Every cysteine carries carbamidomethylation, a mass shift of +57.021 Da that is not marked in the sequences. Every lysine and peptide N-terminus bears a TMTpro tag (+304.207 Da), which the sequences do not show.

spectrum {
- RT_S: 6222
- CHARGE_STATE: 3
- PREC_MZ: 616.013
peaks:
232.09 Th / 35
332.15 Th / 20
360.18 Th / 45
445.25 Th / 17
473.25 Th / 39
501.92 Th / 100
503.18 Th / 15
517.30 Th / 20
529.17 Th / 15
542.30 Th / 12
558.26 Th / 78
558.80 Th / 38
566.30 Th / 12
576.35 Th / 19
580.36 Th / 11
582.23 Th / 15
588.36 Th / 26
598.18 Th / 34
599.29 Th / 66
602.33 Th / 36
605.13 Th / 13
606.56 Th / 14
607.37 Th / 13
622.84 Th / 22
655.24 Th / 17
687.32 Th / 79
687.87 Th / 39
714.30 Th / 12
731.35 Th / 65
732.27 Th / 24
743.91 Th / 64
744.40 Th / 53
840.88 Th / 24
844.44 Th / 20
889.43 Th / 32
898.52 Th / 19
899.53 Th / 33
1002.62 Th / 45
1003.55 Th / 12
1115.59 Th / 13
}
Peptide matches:
1) LQLDDLLEELQGR 99%
PTMs: only the fixed ones; Chemical formula: C74[13C]7H137N19[15N]2O27; Calculated monoisotopic mass: 1845.0168 Da; Share of listed intensity explained: 58%; Bond coverage: 7 of 12; Neutral mass: 1845.017 Da; Stretches of unproven order: L1-D5, G12-R13
Explained peaks: b6 2+ = 501.92; b9 2+ = 687.32; b7 2+ = 558.26; y6 = 731.35; b10 2+ = 743.91; b6 = 1002.62; y3 = 360.18; y4 = 473.25; y5 = 602.33; y2 = 232.09; b5 = 889.43; y6 13C = 732.27; b8 2+ = 622.84; y7 = 844.44; b5 2+ = 445.25; b7 = 1115.59; y6-NH3 = 714.30; b6 13C = 1003.55

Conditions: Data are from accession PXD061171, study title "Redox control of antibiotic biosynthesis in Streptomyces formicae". The specimen is from Streptomyces formicae. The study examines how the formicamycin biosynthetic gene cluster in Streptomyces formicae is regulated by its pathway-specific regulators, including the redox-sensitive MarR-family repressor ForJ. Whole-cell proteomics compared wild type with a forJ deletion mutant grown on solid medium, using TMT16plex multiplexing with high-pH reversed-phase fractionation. Conditions of this sample: material: whole-cell biomass; medium: SFM agar; time: 5 days growth. Enzyme: trypsin. MS instrument: Orbitrap Eclipse | fragmentation: CID. Low-resolution MS/MS; allow 0.5 m/z on fragment masses.